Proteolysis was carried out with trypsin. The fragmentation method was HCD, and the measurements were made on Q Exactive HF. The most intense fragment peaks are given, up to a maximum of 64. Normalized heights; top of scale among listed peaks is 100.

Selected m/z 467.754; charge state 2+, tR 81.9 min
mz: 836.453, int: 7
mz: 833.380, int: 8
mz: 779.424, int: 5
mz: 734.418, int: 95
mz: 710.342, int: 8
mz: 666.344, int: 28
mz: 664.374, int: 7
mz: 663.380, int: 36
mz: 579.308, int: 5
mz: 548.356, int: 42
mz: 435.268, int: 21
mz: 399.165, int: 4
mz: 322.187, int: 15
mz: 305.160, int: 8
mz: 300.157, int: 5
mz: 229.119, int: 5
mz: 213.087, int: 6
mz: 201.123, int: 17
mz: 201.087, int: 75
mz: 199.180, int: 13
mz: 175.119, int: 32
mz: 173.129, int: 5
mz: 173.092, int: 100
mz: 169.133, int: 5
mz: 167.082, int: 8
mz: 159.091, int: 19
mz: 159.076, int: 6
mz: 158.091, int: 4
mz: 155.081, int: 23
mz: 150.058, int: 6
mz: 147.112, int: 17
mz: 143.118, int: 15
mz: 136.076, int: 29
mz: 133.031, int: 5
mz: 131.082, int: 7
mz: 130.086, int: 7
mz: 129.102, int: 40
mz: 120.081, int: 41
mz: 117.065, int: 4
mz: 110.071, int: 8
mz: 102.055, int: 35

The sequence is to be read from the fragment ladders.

The precursor ion (m/z 467.754, charge 2+) has a neutral mass of 933.493 Da.

y series, C-terminal residue first, counted from water plus a proton (19.018):
y1 175.119: +156.101 = R
y2 322.187: +147.068 = F
y3 435.268: +113.081 = L/I
y4 548.356: +113.088 = L/I
y5 663.380: +115.024 = D
y6 734.418: +71.038 = A
From the last y ion to the whole peptide (MH+): 200.08 = tentatively A + E, order unknown

Combined: {200.08}ADLLFR. These steps give only the mass of each gap. Each L may be isoleucine.

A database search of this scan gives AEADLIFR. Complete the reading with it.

- AE: calculated 200.080, observed 200.08
Calculated mass 933.492 Da; observed 933.493 Da.

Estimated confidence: confident
Peak assignments:
173.092,a2
734.418,y6
201.087,b2
548.356,y4
120.081,imm(F)
663.380,y5
102.055,imm(E)
175.119,y1
435.268,y3
201.123,DL-CO internal
322.187,y2
305.160,y2-NH3
300.157,ADL internal
229.119,DL internal
158.091,y1-NH3